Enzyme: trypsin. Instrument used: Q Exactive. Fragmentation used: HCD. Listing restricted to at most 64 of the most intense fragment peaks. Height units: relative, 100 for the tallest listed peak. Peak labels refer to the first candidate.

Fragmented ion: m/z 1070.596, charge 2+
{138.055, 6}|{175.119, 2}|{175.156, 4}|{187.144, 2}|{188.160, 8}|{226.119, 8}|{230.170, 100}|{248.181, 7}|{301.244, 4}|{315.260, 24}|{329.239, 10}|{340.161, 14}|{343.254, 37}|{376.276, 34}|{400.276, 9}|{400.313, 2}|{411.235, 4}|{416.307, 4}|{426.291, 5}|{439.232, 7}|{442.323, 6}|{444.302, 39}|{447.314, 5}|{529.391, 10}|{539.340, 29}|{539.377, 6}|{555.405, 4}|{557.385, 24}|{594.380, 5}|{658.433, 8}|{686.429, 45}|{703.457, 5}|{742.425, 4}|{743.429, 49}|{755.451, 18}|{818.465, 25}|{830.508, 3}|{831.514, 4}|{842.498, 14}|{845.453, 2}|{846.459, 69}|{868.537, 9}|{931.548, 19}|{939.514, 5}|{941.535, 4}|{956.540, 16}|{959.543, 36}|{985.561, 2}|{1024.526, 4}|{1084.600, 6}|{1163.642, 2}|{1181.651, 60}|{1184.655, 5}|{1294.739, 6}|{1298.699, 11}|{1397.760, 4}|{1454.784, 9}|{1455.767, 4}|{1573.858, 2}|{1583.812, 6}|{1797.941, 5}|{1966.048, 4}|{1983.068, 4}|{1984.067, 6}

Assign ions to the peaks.
376.276 is y1 +K[TMT6plex] | 539.340 is y2 +Y | 743.429 is y4 +GF | 842.498 is y5 +V | 956.540 is y6 +N | 1084.600 is y7 +Q | 1181.651 is y8 +P | 1294.739 is y9 +L | 1583.812 is y11 +EC[Carbamidomethyl] | 1797.941 is y13 +TL | 343.254 is b1 +[TMT6plex]-I | 444.302 is b2 +T | 557.385 is b3 +L | 686.429 is b4 +E | 846.459 is b5 +C[Carbamidomethyl] | 959.543 is b6 +L | 1184.655 is b8 +PQ | 1298.699 is b9 +N | 1397.760 is b10 +V | 1454.784 is b11 +G | 939.514 is y6-NH3 | 426.291 is b2-H2O | 539.377 is b3-H2O | 941.535 is b6-H2O | 315.260 is a1 | 416.307 is a2 | 529.391 is a3 | 658.433 is a4 | 818.465 is a5 | 931.548 is a6 | 226.119 is internal PQ | 340.161 is internal PQN | 439.232 is internal PQNV | 230.170 is tag ion

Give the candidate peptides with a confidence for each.
[TMT6plex]-ITLEC[Carbamidomethyl]LPQNVGFYK[TMT6plex] (99%)

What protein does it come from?
Glucosamine 6-phosphate N-acetyltransferase (GNPNAT1, Q96EK6), residues 153 to 166.

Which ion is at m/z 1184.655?
You are looking at b8 at m/z 1184.655, which corresponds to the first 8 residues (ITLECLPQ), charge 1+.